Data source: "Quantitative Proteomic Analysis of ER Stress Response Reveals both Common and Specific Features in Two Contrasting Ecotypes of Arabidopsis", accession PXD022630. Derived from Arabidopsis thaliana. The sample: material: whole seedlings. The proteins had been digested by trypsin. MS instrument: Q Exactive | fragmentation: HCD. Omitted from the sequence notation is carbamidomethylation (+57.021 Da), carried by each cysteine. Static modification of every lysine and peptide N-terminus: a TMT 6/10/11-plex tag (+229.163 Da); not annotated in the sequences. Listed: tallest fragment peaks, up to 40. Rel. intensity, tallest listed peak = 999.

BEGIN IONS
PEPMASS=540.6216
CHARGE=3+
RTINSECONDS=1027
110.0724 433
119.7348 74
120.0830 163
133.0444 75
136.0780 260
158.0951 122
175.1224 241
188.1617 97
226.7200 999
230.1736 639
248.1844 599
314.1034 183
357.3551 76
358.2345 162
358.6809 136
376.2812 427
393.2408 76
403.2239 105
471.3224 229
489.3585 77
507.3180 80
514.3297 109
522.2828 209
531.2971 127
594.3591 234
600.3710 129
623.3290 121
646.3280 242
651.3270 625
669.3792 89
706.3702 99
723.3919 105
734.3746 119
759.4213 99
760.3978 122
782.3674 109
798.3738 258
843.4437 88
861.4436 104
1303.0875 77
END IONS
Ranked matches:
  YEEM[+15.9949]VESMK [fairly confident]
PTMs: oxidation on M4
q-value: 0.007
Measured neutral mass: 1618.843 Da
Residues the ladder does not order: none
Fragment ions: immonium Y 136.0780; whole tag 230.1736; y1+ 376.2812; b1+ 393.2408; y5-NH3++ 403.2239; y2+ 507.3180; b2+ 522.2828; y3+ 594.3591; a3+ 623.3290; b3+ 651.3270; y4-NH3+ 706.3702; y4+ 723.3919; b4-CH4SO+ 734.3746; b4+ 798.3738